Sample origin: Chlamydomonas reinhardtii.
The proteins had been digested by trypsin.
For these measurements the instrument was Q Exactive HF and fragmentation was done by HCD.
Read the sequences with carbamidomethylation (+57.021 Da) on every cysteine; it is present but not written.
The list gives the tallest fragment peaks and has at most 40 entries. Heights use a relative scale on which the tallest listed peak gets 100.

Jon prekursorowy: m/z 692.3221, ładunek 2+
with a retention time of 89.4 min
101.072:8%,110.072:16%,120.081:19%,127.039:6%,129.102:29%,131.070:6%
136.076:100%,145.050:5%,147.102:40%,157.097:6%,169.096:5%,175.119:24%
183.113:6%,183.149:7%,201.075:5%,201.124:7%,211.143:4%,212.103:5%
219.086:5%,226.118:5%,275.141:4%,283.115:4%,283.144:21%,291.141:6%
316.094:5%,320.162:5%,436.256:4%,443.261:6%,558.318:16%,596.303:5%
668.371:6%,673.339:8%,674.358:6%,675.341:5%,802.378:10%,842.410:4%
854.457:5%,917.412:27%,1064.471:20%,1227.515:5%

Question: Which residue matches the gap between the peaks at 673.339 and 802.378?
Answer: They sit 129.039 apart, and that matches glutamate (E) (residue mass 129.043).

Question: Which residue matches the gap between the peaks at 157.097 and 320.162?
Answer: The peaks are 163.065 apart, matching tyrosine (Y) with residue mass 163.063.

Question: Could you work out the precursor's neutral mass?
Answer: 1382.630 Da, found by subtracting 1.00728 from the m/z and multiplying the difference by 2.

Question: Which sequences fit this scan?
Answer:
1) GVYFDEDFHVR (prob. 0.99)

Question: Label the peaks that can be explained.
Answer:
m/z 136.076: imm. Y
m/z 129.102: a2
m/z 917.412: y7
m/z 175.119: y1
m/z 1064.471: y8
m/z 120.081: imm. F
m/z 558.318: y4
m/z 110.072: imm. H
m/z 802.378: y6
m/z 673.339: y5
m/z 157.097: b2
m/z 320.162: b3

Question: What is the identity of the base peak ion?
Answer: At m/z 136.076 the ion is imm. Y, which denotes the immonium ion of tyrosine.